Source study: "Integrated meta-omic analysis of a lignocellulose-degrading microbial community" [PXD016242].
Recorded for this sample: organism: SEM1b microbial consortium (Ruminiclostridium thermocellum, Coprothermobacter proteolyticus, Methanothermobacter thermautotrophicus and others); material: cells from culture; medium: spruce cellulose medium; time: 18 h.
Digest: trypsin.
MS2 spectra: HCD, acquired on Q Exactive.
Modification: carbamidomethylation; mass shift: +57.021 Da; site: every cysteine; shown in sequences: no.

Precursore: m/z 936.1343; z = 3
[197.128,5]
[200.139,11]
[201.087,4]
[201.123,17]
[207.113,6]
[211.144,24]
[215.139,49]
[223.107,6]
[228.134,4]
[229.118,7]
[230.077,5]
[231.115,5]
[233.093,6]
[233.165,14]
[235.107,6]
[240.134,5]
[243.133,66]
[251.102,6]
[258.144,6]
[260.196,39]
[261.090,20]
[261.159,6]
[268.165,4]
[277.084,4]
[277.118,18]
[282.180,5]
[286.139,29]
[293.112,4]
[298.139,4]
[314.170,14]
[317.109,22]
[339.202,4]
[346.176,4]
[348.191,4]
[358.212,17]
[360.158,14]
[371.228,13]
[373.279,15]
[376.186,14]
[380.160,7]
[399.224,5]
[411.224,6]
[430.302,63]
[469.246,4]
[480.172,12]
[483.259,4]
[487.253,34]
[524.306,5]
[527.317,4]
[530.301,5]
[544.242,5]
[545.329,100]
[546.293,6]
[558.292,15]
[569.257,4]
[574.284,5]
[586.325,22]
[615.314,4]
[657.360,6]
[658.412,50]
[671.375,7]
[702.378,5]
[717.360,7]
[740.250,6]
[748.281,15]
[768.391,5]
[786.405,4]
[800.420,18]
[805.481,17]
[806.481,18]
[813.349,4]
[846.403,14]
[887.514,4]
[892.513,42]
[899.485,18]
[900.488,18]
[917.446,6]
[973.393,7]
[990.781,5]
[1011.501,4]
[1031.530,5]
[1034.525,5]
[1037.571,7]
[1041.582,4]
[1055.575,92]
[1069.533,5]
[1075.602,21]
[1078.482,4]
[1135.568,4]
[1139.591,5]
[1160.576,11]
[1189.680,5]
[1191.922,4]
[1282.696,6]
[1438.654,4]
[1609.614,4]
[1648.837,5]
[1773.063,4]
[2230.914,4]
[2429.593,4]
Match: LEAPLFEVMEYSDNIYSFLN[+0.9840]GILK (99%)
Modifications: deamidation on N20 | Molecular formula: C131H196N26O40S | Theoretical neutral mass: 2805.3823 Da | Error: -0.4 ppm | Intensity explained: 76% | Bonds covered: 16 of 23 | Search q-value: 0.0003 | Precursor neutral mass: 2805.381 Da | Order not shown by the fragments: L1-E2, M9-D13, N14-I15, L23-K24
Labelled peaks:
* 200.139 = internal NI-CO
* 201.087 = internal EA
* 201.123 = internal EV-CO
* 207.113 = internal SF-CO
* 211.144 = internal PL
* 215.139 = a2
* 223.107 = internal YS-CO
* 228.134 = internal NI
* 229.118 = internal EV
* 230.077 = internal DN
* 231.115 = internal VM
* 233.093 = internal YS-H2O
* 233.165 = internal LF-CO
* 235.107 = internal SF
* 243.133 = b2
* 251.102 = internal YS
* 260.196 = y2
* 261.090 = internal ME
* 261.159 = internal LF
* 277.118 = internal FE
* 282.180 = internal APL
* 286.139 = internal LN[+0.9840]G
* 293.112 = internal EY
* 298.139 = internal EAP
* 314.170 = b3
* 317.109 = internal SDN
* 348.191 = internal SFL
* 358.212 = internal PLF
* 360.158 = internal EVM
* 373.279 = y3
* 376.186 = internal FEV
* 399.224 = internal LN[+0.9840]GI
* 411.224 = b4
* 430.302 = y4
* 480.172 = internal YSDN
* 487.253 = internal PLFE
* 524.306 = b5
* 545.329 = y5
* 586.325 = internal PLFEV
* 658.412 = y6
* 671.375 = b6
* 717.360 = internal PLFEVM
* 800.420 = b7
* 805.481 = y7
* 892.513 = y8
* 899.485 = b8
* 900.488 = b8 13C
* 1037.571 = y9-H2O
* 1055.575 = y9
* 1282.696 = y11